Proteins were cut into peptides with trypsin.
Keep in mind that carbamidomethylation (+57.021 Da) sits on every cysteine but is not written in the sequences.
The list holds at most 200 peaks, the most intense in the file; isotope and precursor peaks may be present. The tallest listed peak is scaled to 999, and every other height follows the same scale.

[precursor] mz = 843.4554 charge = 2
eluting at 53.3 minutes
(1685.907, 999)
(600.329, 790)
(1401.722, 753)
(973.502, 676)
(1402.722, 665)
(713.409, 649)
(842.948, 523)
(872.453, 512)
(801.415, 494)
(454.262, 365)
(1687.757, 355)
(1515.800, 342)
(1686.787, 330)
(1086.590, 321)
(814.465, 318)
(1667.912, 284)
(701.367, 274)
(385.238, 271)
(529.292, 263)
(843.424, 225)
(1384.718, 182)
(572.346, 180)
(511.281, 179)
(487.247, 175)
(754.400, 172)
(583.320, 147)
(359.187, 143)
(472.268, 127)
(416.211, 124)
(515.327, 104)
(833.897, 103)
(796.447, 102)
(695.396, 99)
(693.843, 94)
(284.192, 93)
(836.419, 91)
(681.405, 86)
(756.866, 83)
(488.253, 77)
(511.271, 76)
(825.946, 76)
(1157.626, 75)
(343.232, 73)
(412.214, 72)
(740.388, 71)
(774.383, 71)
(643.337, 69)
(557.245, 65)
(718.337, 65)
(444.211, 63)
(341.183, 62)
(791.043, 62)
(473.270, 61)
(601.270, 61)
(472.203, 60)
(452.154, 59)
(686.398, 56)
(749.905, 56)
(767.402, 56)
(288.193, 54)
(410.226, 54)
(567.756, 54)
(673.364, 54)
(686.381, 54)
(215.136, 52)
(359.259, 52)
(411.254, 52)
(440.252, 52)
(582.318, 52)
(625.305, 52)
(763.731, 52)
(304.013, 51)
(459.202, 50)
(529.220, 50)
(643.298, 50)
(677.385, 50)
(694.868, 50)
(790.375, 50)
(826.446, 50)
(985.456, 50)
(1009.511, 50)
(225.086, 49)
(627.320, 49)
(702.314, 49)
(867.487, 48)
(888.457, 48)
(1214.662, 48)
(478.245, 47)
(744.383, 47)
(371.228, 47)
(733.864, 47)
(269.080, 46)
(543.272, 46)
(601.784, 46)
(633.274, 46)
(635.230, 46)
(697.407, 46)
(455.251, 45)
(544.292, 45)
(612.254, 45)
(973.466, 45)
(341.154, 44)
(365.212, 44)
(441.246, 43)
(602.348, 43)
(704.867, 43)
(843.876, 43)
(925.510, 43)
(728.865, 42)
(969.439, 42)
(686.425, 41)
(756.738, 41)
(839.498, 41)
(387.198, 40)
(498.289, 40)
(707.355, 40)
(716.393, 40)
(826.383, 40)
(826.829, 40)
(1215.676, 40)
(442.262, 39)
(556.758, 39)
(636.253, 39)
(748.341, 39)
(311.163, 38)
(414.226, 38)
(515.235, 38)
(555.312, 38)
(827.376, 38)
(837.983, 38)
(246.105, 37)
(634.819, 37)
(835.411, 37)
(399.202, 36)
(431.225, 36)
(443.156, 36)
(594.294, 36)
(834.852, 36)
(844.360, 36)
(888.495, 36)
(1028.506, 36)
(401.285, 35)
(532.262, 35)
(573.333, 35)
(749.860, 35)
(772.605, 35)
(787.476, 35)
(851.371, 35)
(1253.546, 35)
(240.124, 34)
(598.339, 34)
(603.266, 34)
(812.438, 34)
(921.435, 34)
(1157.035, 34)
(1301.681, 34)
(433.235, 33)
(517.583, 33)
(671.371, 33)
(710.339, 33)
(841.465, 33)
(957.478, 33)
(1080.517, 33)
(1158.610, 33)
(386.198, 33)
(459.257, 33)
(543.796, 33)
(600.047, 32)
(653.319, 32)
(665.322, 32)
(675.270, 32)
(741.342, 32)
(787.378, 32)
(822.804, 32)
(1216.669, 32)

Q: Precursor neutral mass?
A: Neutral mass: 1684.896 Da; formula: (m/z − 1.00728) × 2.

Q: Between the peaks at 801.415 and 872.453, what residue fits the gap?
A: The gap is 71.038, which matches alanine (A), residue mass 71.037.

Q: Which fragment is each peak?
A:
401.285	y3
515.327	y4
572.346	y5
686.398	y6
801.415	y7
872.453	y8
973.502	y9
487.247	y9(2+)
1086.590	y10
543.796	y10(2+)
1157.626	y11
1214.662	y12
1301.681	y13
1515.800	y15
284.192	b3
385.238	b4
472.268	b5
529.292	b6
600.329	b7
713.409	b8
814.465	b9
555.312	y5-NH3
478.245	y9-H2O(2+)
1384.718	y14-H2O
749.905	y15-NH3(2+)
454.262	b5-H2O
511.281	b6-H2O
582.318	b7-H2O
695.396	b8-H2O
796.447	b9-H2O
867.487	b10-H2O
1685.907	parent
215.136	internal IT
246.105	internal TSG
359.187	internal ITSG
473.270	b5+i
1215.676	y12+i
1216.669	y12+2i

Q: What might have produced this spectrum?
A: GIITSGALTADNGNLIR
Confidence: 99%

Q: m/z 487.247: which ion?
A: At m/z 487.247: y9(2+), corresponding to the last 9 residues (TADNGNLIR), charge 2+.

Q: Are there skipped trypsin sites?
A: None.